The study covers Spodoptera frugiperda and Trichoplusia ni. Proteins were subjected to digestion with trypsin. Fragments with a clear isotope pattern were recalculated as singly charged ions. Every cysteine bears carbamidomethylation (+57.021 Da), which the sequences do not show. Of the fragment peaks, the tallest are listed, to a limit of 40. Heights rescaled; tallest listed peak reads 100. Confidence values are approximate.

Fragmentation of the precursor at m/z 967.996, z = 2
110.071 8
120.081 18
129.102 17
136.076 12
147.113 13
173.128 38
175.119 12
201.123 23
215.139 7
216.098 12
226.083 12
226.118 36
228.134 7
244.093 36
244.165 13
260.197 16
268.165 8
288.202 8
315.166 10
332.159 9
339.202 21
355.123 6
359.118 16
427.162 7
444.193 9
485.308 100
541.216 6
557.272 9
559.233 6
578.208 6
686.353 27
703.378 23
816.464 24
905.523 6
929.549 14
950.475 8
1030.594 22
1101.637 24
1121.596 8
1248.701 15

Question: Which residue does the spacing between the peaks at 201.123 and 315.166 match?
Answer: The spacing comes out at 114.043. That corresponds to asparagine (N), residue mass 114.043.

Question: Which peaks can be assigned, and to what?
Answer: 147.113: y1, 260.197: y2, 485.308: y4, 703.378: y5, 816.464: y6, 929.549: y7, 1030.594: y8, 1101.637: y9, 1248.701: y10, 201.123: b2, 315.166: b3, 559.233: b5, 129.102: y1-18, 686.353: y5-17, 173.128: a2, 215.139: TI internal, 216.098: NE-28 internal, 226.083: NE-18 internal, 226.118: PQ internal, 228.134: LN internal, 244.093: NE internal, 332.159: IW(diox) internal, 339.202: PQI internal, 359.118: NED internal, 557.272: IW(diox)PQ internal, 120.081: imm(F)

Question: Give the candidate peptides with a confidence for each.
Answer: SLNEDQFATIIW(diox)PQIK
Match confidence: highly likely

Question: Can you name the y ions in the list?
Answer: y1, y2, y4, y5, y6, y7, y8, y9 and y10.